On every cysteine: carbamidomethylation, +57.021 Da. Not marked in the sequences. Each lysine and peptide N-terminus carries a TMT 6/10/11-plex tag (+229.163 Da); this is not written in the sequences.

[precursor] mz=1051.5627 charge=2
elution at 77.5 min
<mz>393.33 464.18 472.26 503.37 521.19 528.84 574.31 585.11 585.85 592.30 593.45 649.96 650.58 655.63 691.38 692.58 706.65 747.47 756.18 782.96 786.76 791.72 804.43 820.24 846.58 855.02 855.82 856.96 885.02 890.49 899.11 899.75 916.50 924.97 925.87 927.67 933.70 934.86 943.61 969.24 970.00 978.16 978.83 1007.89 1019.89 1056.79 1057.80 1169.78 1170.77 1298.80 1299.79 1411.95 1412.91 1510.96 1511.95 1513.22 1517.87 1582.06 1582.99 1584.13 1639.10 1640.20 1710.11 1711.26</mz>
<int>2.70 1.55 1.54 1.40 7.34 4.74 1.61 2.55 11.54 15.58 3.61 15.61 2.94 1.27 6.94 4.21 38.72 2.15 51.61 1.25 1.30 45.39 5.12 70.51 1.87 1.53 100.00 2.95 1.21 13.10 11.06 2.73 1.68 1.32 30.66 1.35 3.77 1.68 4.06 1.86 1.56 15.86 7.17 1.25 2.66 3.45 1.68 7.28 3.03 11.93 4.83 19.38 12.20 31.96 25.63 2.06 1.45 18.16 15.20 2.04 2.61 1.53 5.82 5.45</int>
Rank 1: QAGVTQEILEIVAGASASE
Reliability: confident
PTMs: only the fixed ones
Elemental formula: C87[13C]4H153N22[15N]O33
Calculated mass: 2101.1106 Da
Source protein: ATP synthase gamma chain, chloroplastic (PECAL_2P14720, A0A8J2SDI0)
Precursor neutral mass: 2101.111 Da
Stretches of unproven order: Q1-E7, S16-E19
What each peak is: 393.33 -> y4; 521.19 -> y6; 592.30 -> y7; 593.45 -> y7 13C; 691.38 -> y8; 804.43 -> y9; 933.70 -> y10; 934.86 -> y10 13C; 943.61 -> b7; 1056.79 -> b8; 1057.80 -> b8 13C; 1169.78 -> b9; 1170.77 -> b9 13C; 1298.80 -> b10; 1299.79 -> b10 13C; 1411.95 -> b11; 1412.91 -> b11 13C; 1510.96 -> b12; 1511.95 -> b12 13C; 1582.06 -> b13; 1582.99 -> b13 13C; 1639.10 -> b14; 1640.20 -> b14 13C; 1710.11 -> b15; 1711.26 -> b15 13C

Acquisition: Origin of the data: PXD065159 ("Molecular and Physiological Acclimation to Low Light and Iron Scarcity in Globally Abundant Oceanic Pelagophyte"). Species sampled: Pelagomonas calceolata. The sample: strain: CCMP1756; material: cells; medium: Aquil synthetic seawater; mixed conditions: iron replete, deplete and resupply at high and low light, day and night, plus pooled reference; fraction: 10. The protein sample was treated with trypsin for digestion. MS2 spectra: CID, acquired on LTQ Orbitrap Velos. MS2 resolution: low (0.5 m/z tolerance).